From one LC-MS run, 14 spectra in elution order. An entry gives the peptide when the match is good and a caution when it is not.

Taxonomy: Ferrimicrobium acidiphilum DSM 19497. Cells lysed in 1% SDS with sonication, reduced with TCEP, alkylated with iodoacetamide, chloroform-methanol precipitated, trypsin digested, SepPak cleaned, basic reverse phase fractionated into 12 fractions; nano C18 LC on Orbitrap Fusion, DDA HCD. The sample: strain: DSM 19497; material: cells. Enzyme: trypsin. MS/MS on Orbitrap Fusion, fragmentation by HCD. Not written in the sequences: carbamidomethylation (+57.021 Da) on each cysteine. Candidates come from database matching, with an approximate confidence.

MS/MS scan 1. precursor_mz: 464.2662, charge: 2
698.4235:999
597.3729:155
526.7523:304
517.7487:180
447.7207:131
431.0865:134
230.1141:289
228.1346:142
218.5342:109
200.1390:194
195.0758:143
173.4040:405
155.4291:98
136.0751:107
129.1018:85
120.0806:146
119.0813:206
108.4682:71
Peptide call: TQTLSHLK [0.60]; or something else [0.40]
Neutral mass: 926.518 Da
What each peak is:
  597.3729 y5
  698.4235 y6
  230.1141 b2
  129.1018 y1-H2O

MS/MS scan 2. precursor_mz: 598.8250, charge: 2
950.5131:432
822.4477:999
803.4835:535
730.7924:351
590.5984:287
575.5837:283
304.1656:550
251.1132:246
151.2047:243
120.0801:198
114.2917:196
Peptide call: VFGAPGVVDHAK [0.80]; or something else [0.20]
Neutral mass: 1195.635 Da
What each peak is:
  822.4477 y8
  950.5131 y10
  304.1656 b3
  120.0801 Imm-F

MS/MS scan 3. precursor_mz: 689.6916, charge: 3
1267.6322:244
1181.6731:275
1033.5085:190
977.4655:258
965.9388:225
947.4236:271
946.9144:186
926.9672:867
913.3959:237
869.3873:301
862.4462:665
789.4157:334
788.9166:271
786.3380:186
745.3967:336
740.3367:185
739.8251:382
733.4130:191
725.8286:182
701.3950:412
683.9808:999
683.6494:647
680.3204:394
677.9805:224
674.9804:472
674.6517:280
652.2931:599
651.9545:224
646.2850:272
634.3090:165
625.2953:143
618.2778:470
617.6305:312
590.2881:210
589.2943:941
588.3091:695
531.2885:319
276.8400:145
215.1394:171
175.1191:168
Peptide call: LTEFSGGGHPAAAAVIGPTTGR [0.90]
Neutral mass: 2066.053 Da
What each peak is:
  175.1191 y1
  531.2885 y5
  588.3091 y6
  701.3950 y7
  1181.6731 y13
  745.3967 y17^2
  788.9166 y18^2
  862.4462 y19^2
  926.9672 y20^2
  215.1394 b2
  634.3090 b14^2
  625.2953 b14-H2O^2
  789.4157 y18^2 isotope

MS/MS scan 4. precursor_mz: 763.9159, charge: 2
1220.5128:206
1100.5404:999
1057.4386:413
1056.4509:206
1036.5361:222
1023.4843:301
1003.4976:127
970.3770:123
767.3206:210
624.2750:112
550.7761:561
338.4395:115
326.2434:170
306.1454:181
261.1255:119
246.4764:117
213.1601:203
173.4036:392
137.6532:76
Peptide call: LVLTPGPEGM[Oxidation]GGAIAK [0.80]; or something else [0.20]
Neutral mass: 1525.817 Da
What each peak is:
  1003.4976 y11
  1100.5404 y12
  550.7761 y12^2
  213.1601 b2
  326.2434 b3

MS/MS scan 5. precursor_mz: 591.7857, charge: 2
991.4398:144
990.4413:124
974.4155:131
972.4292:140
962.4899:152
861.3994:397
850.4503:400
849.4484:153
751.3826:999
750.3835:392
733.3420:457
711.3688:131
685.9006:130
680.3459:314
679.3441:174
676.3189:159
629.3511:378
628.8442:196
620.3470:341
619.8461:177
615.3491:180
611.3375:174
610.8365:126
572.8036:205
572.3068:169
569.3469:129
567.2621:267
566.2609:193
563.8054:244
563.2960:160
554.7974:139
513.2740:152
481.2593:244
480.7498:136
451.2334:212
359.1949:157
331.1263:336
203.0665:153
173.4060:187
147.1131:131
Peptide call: SDQVAIDFER isolated at M+3 [0.90]
Neutral mass: 1181.557 Da (M+3 peak)
What each peak is:
  451.2334 y3
  566.2609 y4
  679.3441 y5
  750.3835 y6
  849.4484 y7
  203.0665 b2
  331.1263 b3
  480.7498 y8-NH3^2
  567.2621 y4 isotope
  680.3459 y5 isotope
  751.3826 y6 isotope
  850.4503 y7 isotope

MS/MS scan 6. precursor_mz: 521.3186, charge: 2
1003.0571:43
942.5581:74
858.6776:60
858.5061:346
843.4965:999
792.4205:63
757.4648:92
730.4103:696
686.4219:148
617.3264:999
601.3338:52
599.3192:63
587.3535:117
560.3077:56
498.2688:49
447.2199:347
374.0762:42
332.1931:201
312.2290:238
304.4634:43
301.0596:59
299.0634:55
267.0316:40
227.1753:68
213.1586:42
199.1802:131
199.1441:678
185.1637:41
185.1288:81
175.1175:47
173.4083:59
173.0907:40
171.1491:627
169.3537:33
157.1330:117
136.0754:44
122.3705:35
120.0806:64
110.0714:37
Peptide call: VVILGLN[Deamidated]GAGK [0.99]
Neutral mass: 1040.623 Da
What each peak is:
  332.1931 y4
  447.2199 y5
  560.3077 y6
  617.3264 y7
  730.4103 y8
  843.4965 y9
  942.5581 y10
  199.1441 b2
  312.2290 b3
  171.1491 a2
  185.1637 VI-CO internal
  199.1802 IL-CO internal
  213.1586 VI internal
  227.1753 IL internal

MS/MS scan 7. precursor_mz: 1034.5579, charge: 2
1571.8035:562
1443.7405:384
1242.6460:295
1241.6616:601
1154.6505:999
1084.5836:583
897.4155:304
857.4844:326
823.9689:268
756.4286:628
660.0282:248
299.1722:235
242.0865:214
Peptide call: VGVAAVGAMASPSLTPGQ[Deamidated]QVVK [0.45]; or VGVAAVGAMASPSLTPGQQ[Deamidated]VVK [0.40]; or something else [0.15]
Neutral mass: 2067.101 Da
What each peak is, taking the likeliest candidate:
  756.4286 y7
  857.4844 y8
  1154.6505 y11
  1241.6616 y12
  1443.7405 y14
  1571.8035 y16
  299.1722 GVAA internal

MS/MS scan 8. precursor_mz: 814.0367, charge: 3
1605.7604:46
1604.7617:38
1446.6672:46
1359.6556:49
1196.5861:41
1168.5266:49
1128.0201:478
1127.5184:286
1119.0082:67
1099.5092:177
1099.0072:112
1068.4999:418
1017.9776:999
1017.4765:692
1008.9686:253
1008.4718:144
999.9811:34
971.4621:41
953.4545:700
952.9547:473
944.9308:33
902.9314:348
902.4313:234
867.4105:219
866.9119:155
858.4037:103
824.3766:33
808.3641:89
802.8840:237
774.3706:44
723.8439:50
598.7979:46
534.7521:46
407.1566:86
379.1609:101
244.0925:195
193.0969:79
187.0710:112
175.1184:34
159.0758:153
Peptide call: DAGYQ[Deamidated]TAQGTSYKPFYEELDR [0.90]; or DAGYQTAQ[Deamidated]GTSYKPFYEELDR [0.05]
Neutral mass: 2439.088 Da
What each peak is, taking the likeliest candidate:
  175.1184 y1
  824.3766 y6
  1068.4999 y8
  534.7521 y8^2
  1196.5861 y9
  598.7979 y9^2
  1359.6556 y10
  723.8439 y11^2
  774.3706 y12^2
  1604.7617 y13
  802.8840 y13^2
  866.9119 y14^2
  902.4313 y15^2
  952.9547 y16^2
  1017.4765 y17^2
  1099.0072 y18^2
  1127.5184 y19^2
  187.0710 b2
  244.0925 b3
  407.1566 b4
  858.4037 y14-NH3^2
  1008.4718 y17-H2O^2
  1008.9686 y17-NH3^2
  1119.0082 y19-NH3^2
  159.0758 a2
  379.1609 a4
  808.3641 prec-NH3^3
  867.4105 y14^2 isotope
  902.9314 y15^2 isotope
  953.4545 y16^2 isotope
  1017.9776 y17^2 isotope
  1099.5092 y18^2 isotope
  1128.0201 y19^2 isotope
  1605.7604 y13 isotope

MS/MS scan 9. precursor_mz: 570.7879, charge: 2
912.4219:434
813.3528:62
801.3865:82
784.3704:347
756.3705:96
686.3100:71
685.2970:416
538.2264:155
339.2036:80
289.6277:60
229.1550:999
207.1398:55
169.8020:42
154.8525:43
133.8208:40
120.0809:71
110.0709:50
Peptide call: HGEVDFVQPL [0.85]; or something else [0.15]
Neutral mass: 1139.561 Da
What each peak is:
  229.1550 y2
  538.2264 b5
  685.2970 b6
  784.3704 b7
  912.4219 b8
  339.2036 y3-H2O
  756.3705 a7
  110.0709 Imm-H
  120.0809 Imm-F

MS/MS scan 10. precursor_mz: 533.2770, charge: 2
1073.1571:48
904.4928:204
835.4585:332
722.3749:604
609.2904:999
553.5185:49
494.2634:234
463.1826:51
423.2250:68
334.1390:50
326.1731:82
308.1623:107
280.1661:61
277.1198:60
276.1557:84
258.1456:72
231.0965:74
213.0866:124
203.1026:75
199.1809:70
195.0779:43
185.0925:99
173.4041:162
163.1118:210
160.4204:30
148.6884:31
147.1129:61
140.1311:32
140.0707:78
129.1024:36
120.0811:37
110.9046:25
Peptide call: Q[Deamidated]TLIN[Deamidated]AFEK [0.99]
Neutral mass: 1064.539 Da
What each peak is:
  147.1129 y1
  276.1557 y2
  423.2250 y3
  494.2634 y4
  609.2904 y5
  722.3749 y6
  835.4585 y7
  231.0965 b2
  129.1024 y1-H2O
  258.1456 y2-H2O
  213.0866 b2-H2O
  326.1731 b3-H2O
  203.1026 a2
  277.1198 FE internal
  334.1390 N[Deamidated]AF internal
  463.1826 N[Deamidated]AFE internal
  120.0811 Imm-F

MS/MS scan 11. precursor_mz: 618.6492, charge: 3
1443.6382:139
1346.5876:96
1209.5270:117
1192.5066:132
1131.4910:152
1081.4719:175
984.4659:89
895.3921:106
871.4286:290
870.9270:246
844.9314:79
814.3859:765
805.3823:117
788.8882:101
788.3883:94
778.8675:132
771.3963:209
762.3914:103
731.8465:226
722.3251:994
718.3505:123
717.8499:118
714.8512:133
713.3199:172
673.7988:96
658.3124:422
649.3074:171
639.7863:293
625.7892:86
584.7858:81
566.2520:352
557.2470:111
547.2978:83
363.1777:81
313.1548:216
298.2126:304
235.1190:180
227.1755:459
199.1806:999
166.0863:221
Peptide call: LLALPHQWGGHTTEFF [0.99]
Neutral mass: 1852.926 Da
What each peak is:
  166.0863 y1
  313.1548 y2
  895.3921 y8
  1081.4719 y9
  1209.5270 y10
  1346.5876 y11
  673.7988 y11^2
  1443.6382 y12
  722.3251 y12^2
  778.8675 y13^2
  814.3859 y14^2
  870.9270 y15^2
  227.1755 b2
  298.2126 b3
  771.3963 b14^2
  844.9314 b15^2
  1192.5066 y10-NH3
  713.3199 y12-H2O^2
  805.3823 y14-H2O^2
  762.3914 b14-H2O^2
  199.1806 a2
  235.1190 PH internal
  363.1777 PHQ internal
  871.4286 y15^2 isotope

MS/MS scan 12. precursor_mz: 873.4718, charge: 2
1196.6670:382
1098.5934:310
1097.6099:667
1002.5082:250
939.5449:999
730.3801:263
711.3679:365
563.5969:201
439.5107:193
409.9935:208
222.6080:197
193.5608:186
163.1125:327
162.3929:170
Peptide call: TAMFVVSAPLGAALNQR [0.60]; or something else [0.40]
Neutral mass: 1744.929 Da
What each peak is:
  939.5449 y9
  1097.6099 y11
  1196.6670 y12

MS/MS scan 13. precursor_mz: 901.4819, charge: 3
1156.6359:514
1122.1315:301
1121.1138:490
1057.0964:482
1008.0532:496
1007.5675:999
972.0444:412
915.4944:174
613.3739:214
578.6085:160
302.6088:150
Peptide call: GVSM[Oxidation]AQVALSW[Dioxidation]LADRPAVSSVILGAR [0.35]; or something else [0.65]
Neutral mass: 2701.424 Da
What each peak is:
  613.3739 y12^2
  915.4944 y17^2
  972.0444 y18^2
  1007.5675 y19^2
  1057.0964 y20^2
  1121.1138 y21^2
  1156.6359 y22^2

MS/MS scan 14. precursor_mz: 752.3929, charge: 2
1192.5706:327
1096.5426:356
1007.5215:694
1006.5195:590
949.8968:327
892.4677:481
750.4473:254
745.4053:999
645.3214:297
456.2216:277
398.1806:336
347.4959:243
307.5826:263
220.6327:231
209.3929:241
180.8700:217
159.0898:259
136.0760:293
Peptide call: ITPWNFPLAMGTR [0.90]
Neutral mass: 1502.771 Da
What each peak is:
  745.4053 y7
  892.4677 y8
  1006.5195 y9
  1192.5706 y10
  645.3214 y11^2
  398.1806 PWN internal
  159.0898 Imm-W
  1007.5215 y9 isotope